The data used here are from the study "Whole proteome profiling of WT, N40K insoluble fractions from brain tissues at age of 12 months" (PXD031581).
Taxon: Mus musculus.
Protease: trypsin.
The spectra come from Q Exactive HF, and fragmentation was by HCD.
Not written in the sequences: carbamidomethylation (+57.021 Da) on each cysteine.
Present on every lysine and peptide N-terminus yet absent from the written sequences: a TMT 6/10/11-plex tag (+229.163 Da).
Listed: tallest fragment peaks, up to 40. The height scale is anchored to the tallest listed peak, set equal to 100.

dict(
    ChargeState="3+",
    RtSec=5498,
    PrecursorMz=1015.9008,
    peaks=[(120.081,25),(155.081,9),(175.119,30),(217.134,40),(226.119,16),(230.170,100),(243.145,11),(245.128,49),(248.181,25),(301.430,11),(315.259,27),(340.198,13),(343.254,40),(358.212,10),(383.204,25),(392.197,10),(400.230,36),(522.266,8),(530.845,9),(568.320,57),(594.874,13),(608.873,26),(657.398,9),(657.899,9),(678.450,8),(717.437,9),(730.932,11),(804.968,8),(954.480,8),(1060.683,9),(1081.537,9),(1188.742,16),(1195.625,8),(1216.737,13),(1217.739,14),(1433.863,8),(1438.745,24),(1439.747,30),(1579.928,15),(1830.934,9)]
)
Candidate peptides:
1) LPVRPAGPAQPFFPFLQQQEPAPGAR (confidence 0.90)
Mods: only the fixed ones | Formula: C140[13C]4H218N37[15N]O35 | Calculated mass: 3044.6551 Da | Error: +8.3 ppm | Bond coverage: 9 of 25 | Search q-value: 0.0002 | Protein match: Genetic suppressor element 1, coiled-coil protein (Gse1, M0QWG1) | Protein positions: 39-64
Labelled peaks: y1 at 175.119, y4 at 400.230, y6 at 568.320, y10 at 1081.537, y13 at 1438.745, b1 at 343.254, b10 at 1216.737, b10^2+ at 608.873, b11^2+ at 657.398, b12^2+ at 730.932, y4-NH3 at 383.204, b4-NH3 at 678.450, a1 at 315.259, a10 at 1188.742, internal GP at 155.081, internal PF-CO at 217.134, internal QP at 226.119, internal PF at 245.128, internal PFL at 358.212, internal PFF at 392.197, internal PAGPAQ at 522.266, F immonium at 120.081, intact tag at 230.170, b11^2+ iso1 at 657.899, b10 iso1 at 1217.739, y13 iso1 at 1439.747